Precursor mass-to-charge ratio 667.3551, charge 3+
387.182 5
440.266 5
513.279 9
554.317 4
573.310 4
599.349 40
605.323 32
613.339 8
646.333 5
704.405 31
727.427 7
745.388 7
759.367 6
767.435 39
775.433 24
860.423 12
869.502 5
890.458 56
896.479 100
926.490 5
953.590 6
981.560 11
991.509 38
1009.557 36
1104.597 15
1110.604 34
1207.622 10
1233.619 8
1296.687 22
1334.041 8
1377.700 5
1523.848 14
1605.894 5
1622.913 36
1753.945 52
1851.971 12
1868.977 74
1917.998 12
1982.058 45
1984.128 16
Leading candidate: LRLSEPAELTDAVKVMDL (0.99)
Intensity explained: 83% | Bond coverage: 12 of 17 | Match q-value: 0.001 | Source protein: Prostate-specific antigen (KLK3, P07288) | Precursor neutral mass: 1999.043 Da
Fragment ions:
internal-TDAV	387.182
b5	599.349
y5	605.323
b11++	613.339
y6	704.405
b7	767.435
y7	775.433
y8	890.458
b8	896.479
b17-NH3++	926.490
a9	981.560
y9	991.509
b9	1009.557
y10	1104.597
b10	1110.604
b11-H2O	1207.622
y11	1233.619
b12	1296.687
b13-H2O	1377.700
b14	1523.848
b15-NH3	1605.894
b15	1622.913
b16	1753.945
b17-NH3	1851.971
b17	1868.977

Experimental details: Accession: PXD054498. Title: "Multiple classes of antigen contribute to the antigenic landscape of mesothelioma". In terms of species, the sample is from Homo sapiens. Experimental condition: material: pleural effusion cells; clinical group: epithelioid malignant pleural mesothelioma; extract: HLA class I peptides (W6/32 immunoprecipitation). The workflow contained no protease digestion step. MS instrument: Bruker Daltonics timsTOF series.